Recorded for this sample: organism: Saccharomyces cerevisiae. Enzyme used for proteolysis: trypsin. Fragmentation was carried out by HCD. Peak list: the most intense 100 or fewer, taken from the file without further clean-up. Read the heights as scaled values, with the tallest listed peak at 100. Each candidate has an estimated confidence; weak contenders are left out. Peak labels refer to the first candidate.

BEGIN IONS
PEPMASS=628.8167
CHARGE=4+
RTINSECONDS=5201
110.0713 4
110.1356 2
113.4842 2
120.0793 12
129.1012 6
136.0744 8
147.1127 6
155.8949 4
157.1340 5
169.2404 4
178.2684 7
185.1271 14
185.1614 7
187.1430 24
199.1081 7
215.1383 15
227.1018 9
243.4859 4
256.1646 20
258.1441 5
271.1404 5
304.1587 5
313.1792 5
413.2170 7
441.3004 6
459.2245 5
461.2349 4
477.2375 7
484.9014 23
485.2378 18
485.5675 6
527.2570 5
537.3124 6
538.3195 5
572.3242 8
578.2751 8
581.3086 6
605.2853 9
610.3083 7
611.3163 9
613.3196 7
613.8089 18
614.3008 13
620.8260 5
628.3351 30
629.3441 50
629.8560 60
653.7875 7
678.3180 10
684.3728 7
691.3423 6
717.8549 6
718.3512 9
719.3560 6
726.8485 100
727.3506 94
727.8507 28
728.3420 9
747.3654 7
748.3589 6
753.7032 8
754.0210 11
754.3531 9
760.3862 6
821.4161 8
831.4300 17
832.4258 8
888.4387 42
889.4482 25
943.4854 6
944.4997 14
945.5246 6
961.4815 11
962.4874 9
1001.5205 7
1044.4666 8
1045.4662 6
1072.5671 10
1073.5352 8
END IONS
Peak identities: 147.1127 -> y1 +K, 413.2170 -> y3 +HE, 613.3196 -> y5 +SI, 684.3728 -> y6 +A, 821.4161 -> y7 +H, 578.2751 -> y10 2+ +GNY, 613.8089 -> y11 2+ +A, 678.3180 -> y12 2+ +E, 726.8485 -> y13 2+ +P, 484.9014 -> y13 3+, 215.1383 -> b2 +TL, 477.2375 -> b4 +FD, 961.4815 -> b9, 129.1012 -> y1-H2O, 258.1441 -> y2-H2O, 605.2853 -> y11-NH3 2+, 717.8549 -> y13-H2O 2+, 459.2245 -> b4-H2O, 943.4854 -> b9-H2O, 187.1430 -> a2, 199.1081 -> internal-PE-CO, 227.1018 -> internal-PE, 271.1404 -> internal-VNG, 110.0713 -> Imm-H, 120.0793 -> Imm-F, 136.0744 -> Imm-Y, 485.2378 -> y13 3+ 13C, 485.5675 -> y13 3+ 13C2, 718.3512 -> y13-H2O 2+ 13C, 727.3506 -> y13 2+ 13C, 727.8507 -> y13 2+ 13C2, 962.4874 -> b9 13C
Possible peptides:
1) TLFDITVNGVPEAGNYHASIHEK (confidence 99%)
Precursor error: -0.7 ppm
Intensity explained: 49%
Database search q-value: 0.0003
Precursor neutral mass: 2511.238 Da